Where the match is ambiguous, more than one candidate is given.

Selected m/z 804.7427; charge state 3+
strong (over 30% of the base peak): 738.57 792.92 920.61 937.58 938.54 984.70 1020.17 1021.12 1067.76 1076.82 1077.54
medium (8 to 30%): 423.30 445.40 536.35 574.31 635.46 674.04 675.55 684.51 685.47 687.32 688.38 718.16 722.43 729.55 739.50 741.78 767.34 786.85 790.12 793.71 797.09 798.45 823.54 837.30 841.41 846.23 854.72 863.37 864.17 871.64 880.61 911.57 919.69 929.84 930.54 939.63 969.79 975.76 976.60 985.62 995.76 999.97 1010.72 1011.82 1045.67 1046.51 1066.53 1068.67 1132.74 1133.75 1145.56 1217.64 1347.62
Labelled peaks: 423.30 [y3 +YLK], 536.35 [y4 +I], 635.46 [y5 +V], 722.43 [y6 +S], 823.54 [y7 +T], 880.61 [y8 +G], 937.58 [y9 +G], 1066.53 [y10 +E], 684.51 [y13^2 +N[+0.9840]GE], 741.78 [y14^2 +D], 984.70 [y18^2], 1020.17 [y19^2 +A], 1076.82 [y20^2 +I], 445.40 [b4], 574.31 [b5 +E], 687.32 [b6 +L], 930.54 [b8 +DK], 1045.67 [b9 +D], 1217.64 [b11 +N[+0.9840]G], 674.04 [b12^2 +E], 738.57 [b13^2 +E], 767.34 [b14^2 +G], 846.23 [b16^2 +GT], 995.76 [b19^2 +SVI], 729.55 [b13-H2O^2], 863.37 [y16^2 or y8-NH3], 688.38 [b6 13C], 938.54 [y9 13C], 1046.51 [b9 13C]
Putative peptide: FLIAELDKDN[+0.9840]GEEGGTSVIYLK [very likely]
Modified residues: deamidation on N10
Share of listed intensity explained: 55%
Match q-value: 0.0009
Residues whose order the peaks leave open: F1-L2, D7-K8, N10-G11, Y20-K22

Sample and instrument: Organisms in this study: Bathymodiolus thermophilus and Bathymodiolus azoricus. The proteins underwent trypsin digestion. Fragment masses are of low resolution, good to about 0.5 m/z.